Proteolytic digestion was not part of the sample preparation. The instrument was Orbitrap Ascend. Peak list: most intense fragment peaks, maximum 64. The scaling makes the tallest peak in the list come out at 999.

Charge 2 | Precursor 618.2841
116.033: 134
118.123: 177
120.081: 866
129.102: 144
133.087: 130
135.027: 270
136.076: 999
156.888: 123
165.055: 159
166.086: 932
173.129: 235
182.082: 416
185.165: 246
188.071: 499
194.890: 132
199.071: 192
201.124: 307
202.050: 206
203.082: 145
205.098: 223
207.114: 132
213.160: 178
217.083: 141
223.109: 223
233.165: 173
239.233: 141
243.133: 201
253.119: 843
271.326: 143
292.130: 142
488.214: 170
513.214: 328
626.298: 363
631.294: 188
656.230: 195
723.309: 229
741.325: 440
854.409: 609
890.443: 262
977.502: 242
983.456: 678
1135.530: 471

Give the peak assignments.
166.086 is y1; 253.119 is y2; 513.214 is b4; 626.298 is b5; 741.325 is b6; 854.409 is b7; 983.456 is b8; 723.309 is b6-H2O; 201.124 is a2; 199.071 is int. ES-H2O; 217.083 is int. ES; 243.133 is int. IE; 120.081 is imm(F)

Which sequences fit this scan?
EVHM[+15.9949]LDIESF
ID confidence: 0.99

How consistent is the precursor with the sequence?
Computed m/z 618.2843, giving -0.3 ppm error.